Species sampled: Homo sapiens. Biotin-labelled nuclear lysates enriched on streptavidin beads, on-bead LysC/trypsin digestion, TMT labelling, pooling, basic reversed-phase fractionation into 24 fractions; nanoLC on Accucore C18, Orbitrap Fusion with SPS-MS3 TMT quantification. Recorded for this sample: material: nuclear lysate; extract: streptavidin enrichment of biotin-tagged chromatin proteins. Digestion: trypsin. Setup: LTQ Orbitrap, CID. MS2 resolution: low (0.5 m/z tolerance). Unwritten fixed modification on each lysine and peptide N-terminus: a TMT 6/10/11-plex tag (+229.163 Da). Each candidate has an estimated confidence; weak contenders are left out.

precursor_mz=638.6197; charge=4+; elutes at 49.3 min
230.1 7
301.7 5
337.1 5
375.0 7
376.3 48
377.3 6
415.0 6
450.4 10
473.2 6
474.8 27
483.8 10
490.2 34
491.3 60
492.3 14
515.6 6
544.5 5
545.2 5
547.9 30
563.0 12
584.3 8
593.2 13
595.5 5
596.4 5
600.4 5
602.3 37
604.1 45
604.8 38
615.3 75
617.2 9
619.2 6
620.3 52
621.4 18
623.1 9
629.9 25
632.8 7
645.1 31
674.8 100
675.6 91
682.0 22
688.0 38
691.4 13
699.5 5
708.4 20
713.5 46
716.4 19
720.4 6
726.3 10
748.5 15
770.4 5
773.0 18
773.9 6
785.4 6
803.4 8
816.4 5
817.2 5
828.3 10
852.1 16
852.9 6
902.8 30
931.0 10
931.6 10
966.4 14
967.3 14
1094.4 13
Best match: SLIGVEYKPVSATGAEDK [0.99]
Mods: only the fixed ones
Mass error: -0.6 ppm
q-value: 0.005
Protein match: Bifunctional glutamate/proline--tRNA ligase (EPRS1, P07814)
Position in protein: 944-961
Protein's organism: Homo sapiens
Measured neutral mass: 2550.450 Da
Annotated peaks: 674.8 -> b8^2, 491.3 -> y2, 620.3 -> y3, 376.3 -> y1, 602.3 -> y10^2, 902.8 -> b13^2, 708.4 -> y16^3, 773.0 -> b10^2, 621.4 -> y3 13C, 852.1 -> b12^2, 748.5 -> y5, 492.3 -> y2 13C, 966.4 -> b15^2, 691.4 -> y4, 828.3 -> b6, 931.0 -> b14^2, 375.0 -> y5^2, 473.2 -> y2-H2O, 377.3 -> y1 13C, 699.5 -> b5, 816.4 -> b11^2, 600.4 -> b4